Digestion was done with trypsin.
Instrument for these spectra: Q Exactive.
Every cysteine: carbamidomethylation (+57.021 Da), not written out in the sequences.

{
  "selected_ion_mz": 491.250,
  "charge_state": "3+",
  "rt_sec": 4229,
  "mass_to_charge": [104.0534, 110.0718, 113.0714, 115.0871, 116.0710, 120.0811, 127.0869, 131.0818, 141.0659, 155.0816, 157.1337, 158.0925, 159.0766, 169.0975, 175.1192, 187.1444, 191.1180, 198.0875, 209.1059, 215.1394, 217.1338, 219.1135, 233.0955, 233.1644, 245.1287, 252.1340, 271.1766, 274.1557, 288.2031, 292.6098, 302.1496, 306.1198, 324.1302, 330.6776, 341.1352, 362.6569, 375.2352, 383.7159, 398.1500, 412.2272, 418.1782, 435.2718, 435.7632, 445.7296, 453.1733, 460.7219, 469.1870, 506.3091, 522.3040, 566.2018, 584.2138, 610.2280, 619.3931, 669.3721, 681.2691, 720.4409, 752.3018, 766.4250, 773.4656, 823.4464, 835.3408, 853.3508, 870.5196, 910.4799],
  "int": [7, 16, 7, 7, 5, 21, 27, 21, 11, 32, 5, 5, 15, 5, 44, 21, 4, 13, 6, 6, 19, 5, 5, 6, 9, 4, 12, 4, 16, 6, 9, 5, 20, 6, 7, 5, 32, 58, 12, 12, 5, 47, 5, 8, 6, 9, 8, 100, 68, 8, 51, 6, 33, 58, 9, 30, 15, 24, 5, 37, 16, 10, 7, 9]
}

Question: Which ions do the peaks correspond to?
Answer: y1 at 175.1192 | y2 at 288.2031 | y3 at 435.2718 | y4 at 506.3091 | y5 at 619.3931 | y6 at 720.4409 | b3 at 398.1500 | b4 at 469.1870 | b5 at 584.2138 | b5 2+ at 292.6098 | b6 at 681.2691 | b6 2+ at 341.1352 | b7 at 752.3018 | b8 at 853.3508 | y1-NH3 at 158.0925 | y2-NH3 at 271.1766 | y7-H2O at 773.4656 | y8-H2O at 870.5196 | y8-H2O 2+ at 435.7632 | b5-H2O at 566.2018 | b8-H2O at 835.3408 | b8-H2O 2+ at 418.1782 | a2 at 233.0955 | PA internal at 169.0975 | TL-CO internal at 187.1444 | AF-CO internal at 191.1180 | TL internal at 215.1394 | AF internal at 219.1135 | HAD internal at 324.1302 | EHAD internal at 453.1733 | Imm-M at 104.0534 | Imm-H at 110.0718 | Imm-F at 120.0811

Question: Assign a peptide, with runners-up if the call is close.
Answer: MEHADPATLAFLR
Assignment confidence: 99%